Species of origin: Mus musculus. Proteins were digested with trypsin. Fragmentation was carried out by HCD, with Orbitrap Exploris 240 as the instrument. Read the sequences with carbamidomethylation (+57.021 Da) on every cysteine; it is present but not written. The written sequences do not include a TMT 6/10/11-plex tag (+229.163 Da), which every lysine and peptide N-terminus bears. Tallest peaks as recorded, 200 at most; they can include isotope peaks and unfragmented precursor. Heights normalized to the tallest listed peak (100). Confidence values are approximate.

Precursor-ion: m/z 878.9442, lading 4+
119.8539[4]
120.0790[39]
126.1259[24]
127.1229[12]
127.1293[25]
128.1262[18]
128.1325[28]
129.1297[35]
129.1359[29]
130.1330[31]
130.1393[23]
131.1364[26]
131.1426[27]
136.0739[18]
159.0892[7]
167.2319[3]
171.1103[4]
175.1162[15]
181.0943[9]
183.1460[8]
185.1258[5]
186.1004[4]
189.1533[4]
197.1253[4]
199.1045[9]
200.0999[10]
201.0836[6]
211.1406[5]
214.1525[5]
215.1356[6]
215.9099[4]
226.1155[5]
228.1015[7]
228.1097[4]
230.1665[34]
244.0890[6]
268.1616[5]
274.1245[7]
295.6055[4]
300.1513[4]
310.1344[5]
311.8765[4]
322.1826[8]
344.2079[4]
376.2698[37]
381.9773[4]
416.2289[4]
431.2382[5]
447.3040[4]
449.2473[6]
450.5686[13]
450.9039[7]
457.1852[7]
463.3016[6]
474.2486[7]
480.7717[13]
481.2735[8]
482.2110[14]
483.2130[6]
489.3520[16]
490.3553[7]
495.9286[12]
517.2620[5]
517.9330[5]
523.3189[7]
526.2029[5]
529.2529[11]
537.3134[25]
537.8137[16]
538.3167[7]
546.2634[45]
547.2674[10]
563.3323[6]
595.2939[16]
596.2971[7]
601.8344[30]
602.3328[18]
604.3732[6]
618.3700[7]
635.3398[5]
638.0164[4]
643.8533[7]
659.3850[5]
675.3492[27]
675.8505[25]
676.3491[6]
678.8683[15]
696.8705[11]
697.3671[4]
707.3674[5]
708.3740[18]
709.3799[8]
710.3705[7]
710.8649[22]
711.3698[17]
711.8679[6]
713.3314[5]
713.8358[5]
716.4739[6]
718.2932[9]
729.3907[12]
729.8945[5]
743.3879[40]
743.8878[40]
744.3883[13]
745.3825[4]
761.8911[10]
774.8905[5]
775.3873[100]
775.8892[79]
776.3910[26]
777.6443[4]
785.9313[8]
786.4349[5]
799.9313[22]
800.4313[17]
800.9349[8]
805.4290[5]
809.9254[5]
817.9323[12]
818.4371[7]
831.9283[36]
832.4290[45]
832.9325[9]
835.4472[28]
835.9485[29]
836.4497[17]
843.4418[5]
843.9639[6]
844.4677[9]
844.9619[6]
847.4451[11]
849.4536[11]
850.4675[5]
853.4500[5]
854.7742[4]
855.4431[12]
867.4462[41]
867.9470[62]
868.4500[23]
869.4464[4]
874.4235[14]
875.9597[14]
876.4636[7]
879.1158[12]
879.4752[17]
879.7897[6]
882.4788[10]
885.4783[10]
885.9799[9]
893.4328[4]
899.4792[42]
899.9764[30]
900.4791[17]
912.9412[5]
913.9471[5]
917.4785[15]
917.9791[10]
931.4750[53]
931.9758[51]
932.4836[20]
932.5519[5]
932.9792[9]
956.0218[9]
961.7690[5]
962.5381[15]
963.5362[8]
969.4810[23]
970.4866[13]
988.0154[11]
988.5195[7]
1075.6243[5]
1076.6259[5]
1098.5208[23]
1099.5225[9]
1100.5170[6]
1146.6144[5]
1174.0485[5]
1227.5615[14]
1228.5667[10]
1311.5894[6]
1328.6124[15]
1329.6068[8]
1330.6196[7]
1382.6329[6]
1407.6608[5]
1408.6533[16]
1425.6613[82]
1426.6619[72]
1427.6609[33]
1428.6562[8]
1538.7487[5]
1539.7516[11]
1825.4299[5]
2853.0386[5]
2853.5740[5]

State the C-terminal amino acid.
Arginine, symbol R.

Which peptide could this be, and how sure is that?
1. NSDGKIEM[+15.9949]AELAQILPTEENFLLCFR, probability 0.99

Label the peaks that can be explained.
{"120.08": "immonium F", "126.13": "reporter ion", "127.12": "reporter ion", "127.13": "reporter ion", "128.13": "reporter ion", "128.13": "reporter ion", "129.13": "reporter ion", "129.14": "reporter ion", "130.13": "reporter ion", "130.14": "reporter ion", "131.14": "reporter ion", "131.14": "reporter ion", "171.11": "internal PT-CO", "175.12": "y1", "181.09": "internal PT-H2O", "183.15": "internal LP-CO", "185.13": "internal LA", "199.10": "internal PT", "200.10": "internal AQ", "201.08": "internal AE", "211.14": "internal LP", "230.17": "cleaved tag", "244.09": "internal EN", "322.18": "y2", "344.21": "b1", "431.24": "b2", "457.19": "internal PTEE", "480.77": "b5²⁺", "481.27": "b5²⁺ iso1", "482.21": "y3", "483.21": "y3 iso1", "537.31": "b6²⁺", "537.81": "b6²⁺ iso1", "538.32": "b6²⁺ iso2", "546.26": "b3", "547.27": "b3 iso1", "595.29": "y4", "596.30": "y4 iso1", "601.83": "b7²⁺", "602.33": "b7²⁺ iso1", "675.35": "b8²⁺", "675.85": "b8²⁺ iso1", "676.35": "b8²⁺ iso2", "708.37": "y5", "709.38": "y5 iso1", "710.86": "b9²⁺", "711.37": "b9²⁺ iso1", "711.87": "b9²⁺ iso2", "713.33": "y11²⁺", "713.84": "y11²⁺ iso1", "718.29": "internal PTEENF", "775.39": "b10²⁺", "775.89": "b10²⁺ iso1", "776.39": "b10²⁺ iso2", "831.93": "b11²⁺", "832.43": "b11²⁺ iso1", "832.93": "b11²⁺ iso2", "855.44": "y6", "867.45": "b12²⁺", "867.95": "b12²⁺ iso1", "868.45": "b12²⁺ iso2", "931.48": "b13²⁺", "931.98": "b13²⁺ iso1", "932.48": "b13²⁺ iso2", "932.98": "b13²⁺ iso3", "969.48": "y7", "970.49": "y7 iso1", "988.02": "b14²⁺", "988.52": "b14²⁺ iso1", "1098.52": "y8", "1099.52": "y8 iso1", "1100.52": "y8 iso2", "1227.56": "y9", "1228.57": "y9 iso1", "1311.59": "y10-NH3", "1328.61": "y10", "1329.61": "y10 iso1", "1330.62": "y10 iso2", "1407.66": "y11-H2O", "1425.66": "y11", "1426.66": "y11 iso1", "1427.66": "y11 iso2", "1428.66": "y11 iso3", "1538.75": "y12"}

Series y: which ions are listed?
y1, y2, y3, y4, y5, y6, y7, y8, y9, y10, y11 and y12.

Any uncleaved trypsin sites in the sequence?
1 missed, following K5.

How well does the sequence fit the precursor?
Compared with the calculated m/z (878.9597), the error amounts to -17.6 ppm.